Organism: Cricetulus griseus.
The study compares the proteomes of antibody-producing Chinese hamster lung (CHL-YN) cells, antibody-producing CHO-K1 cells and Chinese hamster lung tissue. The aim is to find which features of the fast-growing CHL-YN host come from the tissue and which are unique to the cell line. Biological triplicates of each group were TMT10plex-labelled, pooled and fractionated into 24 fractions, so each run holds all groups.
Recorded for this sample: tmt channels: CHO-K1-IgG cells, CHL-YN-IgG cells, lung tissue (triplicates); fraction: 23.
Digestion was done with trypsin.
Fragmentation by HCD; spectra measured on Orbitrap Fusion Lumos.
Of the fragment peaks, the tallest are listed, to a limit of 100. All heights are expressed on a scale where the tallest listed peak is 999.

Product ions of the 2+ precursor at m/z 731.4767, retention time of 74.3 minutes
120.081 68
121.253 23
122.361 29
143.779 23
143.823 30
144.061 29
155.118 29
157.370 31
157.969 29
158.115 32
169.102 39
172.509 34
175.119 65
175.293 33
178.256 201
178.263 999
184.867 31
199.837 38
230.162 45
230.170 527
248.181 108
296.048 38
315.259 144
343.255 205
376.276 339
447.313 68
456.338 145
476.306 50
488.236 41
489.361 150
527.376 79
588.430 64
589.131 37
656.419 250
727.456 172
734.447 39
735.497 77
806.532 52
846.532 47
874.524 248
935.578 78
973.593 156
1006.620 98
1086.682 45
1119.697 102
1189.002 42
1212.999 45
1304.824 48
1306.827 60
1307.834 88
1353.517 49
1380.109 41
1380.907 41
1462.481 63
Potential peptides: {"[TMT6plex]-LLAEAFVIK[TMT6plex]": "99%"}
Theoretical neutral mass: 1460.9372 Da
Matched intensity: 54%
Bonds covered: 8 of 8
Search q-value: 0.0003
From protein: Tetratricopeptide repeat protein 7A (Ttc7a, A0A9J7JSV4)
Organism: Cricetulus griseus
Order taken from the database: none
Peak assignments:
mz,ion
120.081,Imm-F
230.170,intact tag
315.259,a1
343.255,b1
376.276,y1
456.338,b2
489.361,y2
527.376,b3
588.430,y3
656.419,b4
727.456,b5
735.497,y4
806.532,y5
846.532,a6
874.524,b6
935.578,y6
973.593,b7
1006.620,y7
1086.682,b8
1119.697,y8